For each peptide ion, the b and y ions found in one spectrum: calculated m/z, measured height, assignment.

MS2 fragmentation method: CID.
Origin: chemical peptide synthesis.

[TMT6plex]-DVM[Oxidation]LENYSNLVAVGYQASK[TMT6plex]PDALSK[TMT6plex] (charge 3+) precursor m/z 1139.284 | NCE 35
376.276  555 [y1]; 444.266  1111 [b2]; 463.308  1111 [y2]; 591.301  555 [b3]; 647.429  6664 [y4]; 652.403  1111 [y8++]
687.922  1666 [y9++]; 704.385  2221 [b4]; 751.951  1111 [y10++]; 762.456  555 [y5]; 833.428  2221 [b5]; 859.509  9999 [y6]
861.993  4443 [y12++]; 911.527  2778 [y13++]; 947.471  5556 [b6]; 996.580  3332 [y15++]; 1053.122  1111 [y16++]; 1110.144  1111 [y17++]
1110.534  3332 [b7]; 1153.660  1111 [y18++]; 1197.566  555 [b8]; 1216.767  1111 [y7]; 1235.191  1666 [y19++]; 1279.172  7778 [b19++]
1292.213  3332 [y20++]; 1303.799  2221 [y8]; 1311.609  1111 [b9]; 1356.734  1666 [y21++]; 1374.836  2221 [y9]; 1385.212  6664 [b21++]
1413.276  1666 [y22++]; 1420.731  555 [b22++]; 1424.693  1666 [b10]; 1477.273  1111 [b23++]; 1486.794  1666 [y23++]; 1502.894  1111 [y10]
1520.789  1111 [b24++]; 1523.761  2778 [b11]; 1594.798  2221 [b12]; 1665.958  555 [y11]; 1693.867  2221 [b13]; 1722.979  3332 [y12]
1822.047  1111 [y13]; 1893.085  1111 [y14]

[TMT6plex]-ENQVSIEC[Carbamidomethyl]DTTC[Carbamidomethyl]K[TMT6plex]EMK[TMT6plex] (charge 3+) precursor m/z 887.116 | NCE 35
359.213  700 [b1]; 376.276  1500 [y1]; 473.256  700 [b2]; 497.312  300 [y4++]; 507.316  1500 [y2]; 577.327  1000 [y5++]
601.314  1800 [b3]; 627.851  1000 [y6++]; 636.359  700 [y3]; 678.375  9999 [y7++]; 700.383  1700 [b4]; 735.888  600 [y8++]
787.415  1500 [b5]; 815.904  1200 [y9++]; 900.499  700 [b6]; 936.967  1200 [y11++]; 980.483  2199 [y12++]; 993.617  400 [y4]
1012.495  900 [b13++]; 1029.541  2199 [b7]; 1077.016  1600 [b14++]; 1094.047  600 [y14++]; 1142.537  1999 [b15++]; 1151.068  2600 [y15++]
1153.647  600 [y5]; 1189.572  300 [b8]; 1254.695  500 [y6]; 1304.599  3601 [b9]; 1355.743  300 [y7]; 1405.647  200 [b10]
1470.770  200 [y8]; 1506.694  200 [b11]; 1666.725  100 [b12]; 1759.843  200 [y10]

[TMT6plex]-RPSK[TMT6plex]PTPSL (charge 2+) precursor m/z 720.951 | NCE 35
219.134  200 [y2]; 316.187  1400 [y3]; 386.271  3999 [b1]; 417.234  300 [y4]; 464.311  2500 [b4++]; 479.792  100 [y7++]
512.837  1100 [b5++]; 514.287  700 [y5]; 528.319  800 [y8++]; 563.361  4099 [b6++]; 570.356  400 [b3]; 611.887  3601 [b7++]
655.403  9701 [b8++]; 871.545  900 [y6]; 927.614  1700 [b4]; 958.577  200 [y7]; 1024.667  600 [b5]; 1055.630  9999 [y8]
1125.714  1500 [b6]

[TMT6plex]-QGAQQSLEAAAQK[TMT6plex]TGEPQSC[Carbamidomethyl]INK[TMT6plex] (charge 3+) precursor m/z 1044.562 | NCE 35
358.229  600 [b1]; 376.276  700 [y1]; 415.250  600 [b2]; 486.287  1000 [b3]; 489.766  100 [y6++]; 490.319  1200 [y2]
538.292  200 [y7++]; 603.403  700 [y3]; 614.346  1300 [b4]; 631.324  300 [y9++]; 742.405  1700 [b5]; 763.433  900 [y4]
829.437  1200 [b6]; 850.465  1800 [y5]; 860.477  1500 [y11++]; 885.499  4199 [b13++]; 924.506  1800 [y12++]; 936.023  2400 [b14++]
942.521  1500 [b7]; 960.025  1500 [y13++]; 964.534  1000 [b15++]; 978.524  500 [y6]; 995.543  1700 [y14++]; 1029.055  3300 [b16++]
1031.062  1200 [y15++]; 1071.563  2500 [b8]; 1075.577  9999 [y7]; 1077.581  1400 [b17++]; 1095.583  1200 [y16++]; 1141.611  1400 [b18++]
1142.600  1999 [b9]; 1152.125  1000 [y17++]; 1185.127  800 [b19++]; 1195.641  1999 [y18++]; 1204.619  600 [y8]; 1213.637  1600 [b10]
1259.670  1000 [y19++]; 1261.641  2199 [y9]; 1265.142  900 [b20++]; 1284.675  1300 [b11]; 1321.684  700 [b21++]; 1323.700  700 [y20++]
1359.218  500 [y21++]; 1362.688  2300 [y10]; 1378.706  2300 [b22++]; 1387.729  2900 [y22++]; 1412.733  1100 [b12]; 1719.946  400 [y11]
1769.991  200 [b13]; 1848.005  100 [y12]; 1871.039  200 [b14]; 1919.042  200 [y13]

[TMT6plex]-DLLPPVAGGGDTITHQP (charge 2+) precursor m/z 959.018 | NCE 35
345.197  700 [b1]; 458.281  1100 [b2]; 482.236  100 [y4]; 571.365  3601 [b3]; 668.418  200 [b4]; 696.367  200 [y6]
837.457  1100 [b15++]; 864.539  500 [b6]; 901.486  9999 [b16++]; 935.576  400 [b7]; 982.459  100 [y10]; 992.598  100 [b8]
1053.496  200 [y11]; 1221.668  600 [b11]; 1249.617  200 [y13]; 1322.715  200 [b12]; 1346.670  2300 [y14]; 1435.799  600 [b13]
1459.754  100 [y15]; 1536.847  500 [b14]; 1572.838  100 [y16]; 1673.906  100 [b15]

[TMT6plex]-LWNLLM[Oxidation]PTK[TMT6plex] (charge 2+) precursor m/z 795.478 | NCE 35
343.254  1999 [b1]; 376.276  1500 [y1]; 477.323  300 [y2]; 529.334  1700 [b2]; 531.315  100 [y7++]; 574.376  9999 [y3]
643.377  2199 [b3]; 721.412  3200 [y4]; 756.461  3899 [b4]; 834.496  1800 [y5]; 869.545  5297 [b5]; 947.580  900 [y6]
1016.580  5297 [b6]; 1061.623  1600 [y7]; 1214.681  600 [b8]; 1247.702  1899 [y8]

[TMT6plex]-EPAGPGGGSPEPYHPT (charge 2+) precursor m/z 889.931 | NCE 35
354.177  300 [y3]; 359.213  1000 [b1]; 527.303  500 [b3]; 584.324  500 [b4]; 614.293  1100 [y5]; 710.828  300 [y15++]
738.398  300 [b6]; 781.875  9999 [b14++]; 795.420  300 [b7]; 830.402  600 [b15++]; 840.389  900 [y7]; 852.441  300 [b8]
927.421  100 [y8]; 939.473  2300 [b9]; 1036.526  200 [b10]; 1041.464  200 [y10]; 1165.569  4699 [b11]; 1195.538  300 [y12]
1252.559  300 [y13]; 1420.649  1300 [y15]; 1425.685  2600 [b13]; 1562.744  500 [b14]

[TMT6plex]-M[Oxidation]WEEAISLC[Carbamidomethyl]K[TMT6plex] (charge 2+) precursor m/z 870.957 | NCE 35
376.276  1999 [y1]; 377.206  1400 [b1]; 536.306  4199 [y2]; 563.285  600 [b2]; 649.390  2900 [y3]; 692.328  2099 [b3]
736.422  9999 [y4]; 821.370  2500 [b4]; 849.507  3899 [y5]; 892.407  2300 [b5]; 920.544  5000 [y6]; 1005.491  4499 [b6]
1049.586  4499 [y7]; 1092.523  900 [b7]; 1178.629  2600 [y8]; 1205.607  400 [b8]; 1364.708  3899 [y9]; 1365.638  2600 [b9]